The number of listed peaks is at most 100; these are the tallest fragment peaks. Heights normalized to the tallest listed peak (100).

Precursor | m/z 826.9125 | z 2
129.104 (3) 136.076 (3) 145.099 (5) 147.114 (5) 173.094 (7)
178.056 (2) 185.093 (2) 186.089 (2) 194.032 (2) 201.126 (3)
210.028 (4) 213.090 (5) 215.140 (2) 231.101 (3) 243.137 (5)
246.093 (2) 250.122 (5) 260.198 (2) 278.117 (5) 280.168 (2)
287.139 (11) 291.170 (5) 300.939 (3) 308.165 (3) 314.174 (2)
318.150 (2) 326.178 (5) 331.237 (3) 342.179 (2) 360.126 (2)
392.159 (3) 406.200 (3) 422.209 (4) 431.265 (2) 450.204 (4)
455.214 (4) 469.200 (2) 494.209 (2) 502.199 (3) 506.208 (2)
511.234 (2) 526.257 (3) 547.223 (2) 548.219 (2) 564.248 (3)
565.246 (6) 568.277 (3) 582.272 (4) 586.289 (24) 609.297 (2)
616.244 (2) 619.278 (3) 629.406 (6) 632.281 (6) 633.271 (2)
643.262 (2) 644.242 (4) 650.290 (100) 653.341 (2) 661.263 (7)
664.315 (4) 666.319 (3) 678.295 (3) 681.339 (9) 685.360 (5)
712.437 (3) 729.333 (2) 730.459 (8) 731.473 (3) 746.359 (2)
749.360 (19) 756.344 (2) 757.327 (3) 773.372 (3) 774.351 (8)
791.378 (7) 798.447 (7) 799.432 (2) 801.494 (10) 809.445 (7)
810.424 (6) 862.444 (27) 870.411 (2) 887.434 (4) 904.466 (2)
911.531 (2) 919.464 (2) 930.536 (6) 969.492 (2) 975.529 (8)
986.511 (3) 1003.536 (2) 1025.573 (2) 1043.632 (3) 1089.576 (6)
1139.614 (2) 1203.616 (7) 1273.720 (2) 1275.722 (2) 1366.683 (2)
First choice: TANYNNILVPM(ox)DGSK - 0.99
Formula: C70H113N19O25S
Precursor error: +13.8 ppm
Backbone bonds with an ion: 11 of 14
Protein: Universal stress protein (KII88_08655, A0AB35G1F1)
Location: 2-16
Neutral mass: 1651.810 Da
Order not fixed by the main ion series: T1-A2, P10-M11, G13-S14
Fragment matches: 129.104 -> y1-H2O, 136.076 -> Y immonium, 145.099 -> a2, 147.114 -> y1, 173.094 -> b2, 186.089 -> int. AN, 250.122 -> int. NY-CO, 278.117 -> int. NY, 287.139 -> b3, 291.170 -> y3, 342.179 -> int. NNI, 360.126 -> int. PM(ox)D, 392.159 -> int. NYN, 406.200 -> y4, 422.209 -> a4, 450.204 -> b4, 506.208 -> int. NYNN, 547.223 -> b5-NH3, 564.248 -> b5, 586.289 -> y6-CH4SO, 632.281 -> y6-H2O, 650.290 -> y6, 661.263 -> b6-NH3, 678.295 -> b6, 685.360 -> y7-CH4SO, 749.360 -> y7, 773.372 -> b7-H2O, 774.351 -> b7-NH3, 791.378 -> b7, 798.447 -> y8-CH4SO, 862.444 -> y8, 887.434 -> b8-NH3, 904.466 -> b8, 911.531 -> y9-CH4SO, 975.529 -> y9, 986.511 -> b9-NH3, 1003.536 -> b9, 1025.573 -> y10-CH4SO, 1089.576 -> y10, 1139.614 -> y11-CH4SO, 1203.616 -> y11, 1366.683 -> y12

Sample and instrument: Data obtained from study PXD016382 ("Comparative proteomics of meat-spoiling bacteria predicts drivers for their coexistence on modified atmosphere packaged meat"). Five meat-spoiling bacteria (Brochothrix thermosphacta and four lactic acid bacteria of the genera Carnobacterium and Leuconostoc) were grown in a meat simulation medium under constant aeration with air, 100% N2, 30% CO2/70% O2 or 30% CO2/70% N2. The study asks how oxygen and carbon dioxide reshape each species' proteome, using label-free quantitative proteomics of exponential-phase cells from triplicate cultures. Recorded for this sample: material: bacterial cells; medium: meat simulation medium; time: exponential growth phase. Cleavage enzyme: trypsin. Note that the data were acquired on Q Exactive HF-X with HCD fragmentation.